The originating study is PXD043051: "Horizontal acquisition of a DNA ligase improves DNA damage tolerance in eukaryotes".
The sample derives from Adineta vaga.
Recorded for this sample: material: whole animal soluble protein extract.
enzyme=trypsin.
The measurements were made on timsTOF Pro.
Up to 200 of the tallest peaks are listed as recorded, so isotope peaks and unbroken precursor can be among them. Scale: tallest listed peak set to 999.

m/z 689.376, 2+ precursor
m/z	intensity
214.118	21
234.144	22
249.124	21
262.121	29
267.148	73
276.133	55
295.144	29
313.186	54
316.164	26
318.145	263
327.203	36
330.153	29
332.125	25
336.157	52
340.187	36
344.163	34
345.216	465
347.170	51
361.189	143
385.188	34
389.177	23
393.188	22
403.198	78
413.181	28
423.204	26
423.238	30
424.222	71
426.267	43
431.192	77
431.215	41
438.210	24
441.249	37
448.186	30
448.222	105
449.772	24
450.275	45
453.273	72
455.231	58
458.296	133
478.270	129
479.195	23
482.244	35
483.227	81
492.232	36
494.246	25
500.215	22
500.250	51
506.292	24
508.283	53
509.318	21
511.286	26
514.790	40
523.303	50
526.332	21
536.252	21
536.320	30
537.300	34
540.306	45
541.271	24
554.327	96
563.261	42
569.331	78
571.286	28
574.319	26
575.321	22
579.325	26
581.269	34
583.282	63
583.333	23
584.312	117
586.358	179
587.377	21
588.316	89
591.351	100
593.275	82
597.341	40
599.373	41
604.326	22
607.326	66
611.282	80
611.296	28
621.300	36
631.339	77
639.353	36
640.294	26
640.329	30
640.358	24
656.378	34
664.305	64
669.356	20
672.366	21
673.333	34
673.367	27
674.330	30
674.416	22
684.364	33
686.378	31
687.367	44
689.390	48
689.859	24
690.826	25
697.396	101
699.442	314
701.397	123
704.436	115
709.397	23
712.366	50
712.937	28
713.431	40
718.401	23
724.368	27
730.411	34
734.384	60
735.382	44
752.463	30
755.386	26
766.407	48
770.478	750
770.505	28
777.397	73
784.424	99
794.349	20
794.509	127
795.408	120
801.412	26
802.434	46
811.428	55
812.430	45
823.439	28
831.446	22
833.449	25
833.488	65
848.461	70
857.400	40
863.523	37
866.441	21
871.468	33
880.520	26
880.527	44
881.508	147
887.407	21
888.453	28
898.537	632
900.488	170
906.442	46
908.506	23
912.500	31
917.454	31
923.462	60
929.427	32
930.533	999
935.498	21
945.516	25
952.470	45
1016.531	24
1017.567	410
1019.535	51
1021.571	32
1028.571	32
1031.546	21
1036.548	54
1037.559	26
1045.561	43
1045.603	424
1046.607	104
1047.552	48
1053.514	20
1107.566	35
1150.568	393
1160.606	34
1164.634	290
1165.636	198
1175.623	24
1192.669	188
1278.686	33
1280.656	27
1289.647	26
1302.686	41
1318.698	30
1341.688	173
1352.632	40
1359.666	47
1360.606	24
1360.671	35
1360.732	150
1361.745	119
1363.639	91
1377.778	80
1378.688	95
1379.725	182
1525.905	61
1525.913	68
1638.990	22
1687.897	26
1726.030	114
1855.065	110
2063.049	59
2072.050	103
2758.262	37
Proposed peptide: VNFSPEIIMLSK
Confidence: confident
Other possibilities: n/a
PTMs: none; Theoretical neutral mass: 1376.7374 Da; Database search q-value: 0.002; Precursor neutral mass: 1376.737 Da
Peak identities: 930.533 = y8, 1017.567 = y9, 1164.634 = y10, 1165.636 = y10 M+1, 900.488 = b8, 361.189 = b3, 478.270 = y4, 584.312 = internal PEIIM, 704.436 = y6, 448.222 = b4, 697.396 = internal PEIIML, 591.351 = y5, 631.339 = y11-NH3++, 431.192 = b4-NH3, 453.273 = internal PEII, 833.488 = y7, 340.187 = internal PEI, 344.163 = b3-NH3, 1278.686 = y11, 574.319 = y5-NH3, 234.144 = y2, 214.118 = b2